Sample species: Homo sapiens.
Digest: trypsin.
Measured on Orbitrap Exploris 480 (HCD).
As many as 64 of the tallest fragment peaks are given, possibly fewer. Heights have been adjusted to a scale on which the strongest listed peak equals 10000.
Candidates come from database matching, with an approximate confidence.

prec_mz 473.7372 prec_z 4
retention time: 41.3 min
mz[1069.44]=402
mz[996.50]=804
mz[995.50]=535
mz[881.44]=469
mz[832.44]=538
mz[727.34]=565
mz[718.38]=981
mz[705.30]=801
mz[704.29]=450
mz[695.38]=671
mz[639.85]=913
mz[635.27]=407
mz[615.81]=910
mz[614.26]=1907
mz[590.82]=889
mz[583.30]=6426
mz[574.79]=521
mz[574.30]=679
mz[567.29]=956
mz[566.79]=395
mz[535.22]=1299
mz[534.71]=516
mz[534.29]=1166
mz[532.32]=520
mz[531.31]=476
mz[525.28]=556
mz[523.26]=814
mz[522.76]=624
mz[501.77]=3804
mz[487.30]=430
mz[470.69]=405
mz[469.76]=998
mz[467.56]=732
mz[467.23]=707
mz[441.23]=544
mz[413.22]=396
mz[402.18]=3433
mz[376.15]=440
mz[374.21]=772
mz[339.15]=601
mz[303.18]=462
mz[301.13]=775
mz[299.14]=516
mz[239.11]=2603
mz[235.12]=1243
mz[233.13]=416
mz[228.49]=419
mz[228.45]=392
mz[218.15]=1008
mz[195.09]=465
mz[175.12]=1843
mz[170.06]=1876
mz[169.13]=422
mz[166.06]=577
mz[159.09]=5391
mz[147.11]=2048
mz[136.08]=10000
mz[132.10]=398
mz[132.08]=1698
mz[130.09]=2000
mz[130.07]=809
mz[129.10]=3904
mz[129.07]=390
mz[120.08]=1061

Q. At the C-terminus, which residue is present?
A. Arginine, symbol R.

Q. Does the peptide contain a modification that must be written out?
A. No, nothing to report.

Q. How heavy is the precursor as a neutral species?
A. Multiplying (m/z − 1.00728) by 4 gives a neutral mass of 1890.920 Da.

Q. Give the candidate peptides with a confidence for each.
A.
1. THYPDIYTREELAQR	99%

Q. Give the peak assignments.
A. imm. Y (136.08); y1 (175.12); b2 (239.11); internal HY (301.13); y2 (303.18); y3 (374.21); b3 (402.18); y4 (487.30); y8(2+) (501.77); y9-H2O(2+) (574.30); y9-NH3(2+) (574.79); y9(2+) (583.30); b5 (614.26); y10(2+) (639.85); b6 (727.34)

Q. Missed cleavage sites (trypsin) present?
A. 1: after R9.

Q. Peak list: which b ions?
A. b2, b3, b5 and b6.